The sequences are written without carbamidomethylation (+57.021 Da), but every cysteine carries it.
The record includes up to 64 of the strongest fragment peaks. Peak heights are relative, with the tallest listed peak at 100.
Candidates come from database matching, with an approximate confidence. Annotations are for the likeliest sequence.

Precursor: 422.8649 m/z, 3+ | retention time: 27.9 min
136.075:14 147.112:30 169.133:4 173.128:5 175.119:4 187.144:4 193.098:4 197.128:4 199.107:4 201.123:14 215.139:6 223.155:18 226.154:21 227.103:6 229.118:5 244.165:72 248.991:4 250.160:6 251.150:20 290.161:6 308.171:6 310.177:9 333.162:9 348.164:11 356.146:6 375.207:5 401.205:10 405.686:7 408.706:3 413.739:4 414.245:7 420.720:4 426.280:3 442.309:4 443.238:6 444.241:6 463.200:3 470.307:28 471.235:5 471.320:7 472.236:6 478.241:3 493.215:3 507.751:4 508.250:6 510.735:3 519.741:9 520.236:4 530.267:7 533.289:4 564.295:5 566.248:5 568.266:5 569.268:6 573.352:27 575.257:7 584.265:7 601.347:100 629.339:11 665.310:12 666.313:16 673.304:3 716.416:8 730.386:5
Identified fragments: 147.112 [y1+], 673.304 [y5+], 405.686 [y6++], 463.200 [y7++], 519.741 [y8++], 584.265 [y9++], 229.118 [b2+], 510.735 [y8-H2O++], 575.257 [y9-H2O++], 201.123 [a2+]
Possible identities:
1. VELDHGHNW[Dioxidation]K: 35%
2. something else: 65%
Precursor neutral mass: 1265.573 Da

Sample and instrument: Material from Cricetulus griseus was analysed. Sample details: strain: CHO-K1 (monoclonal antibody producing); material: cells; medium: SFM-II; treatment: temperature shift to 31 °C. Enzymatic digestion was performed using trypsin. The instrument was Orbitrap Eclipse, and the fragmentation method was HCD.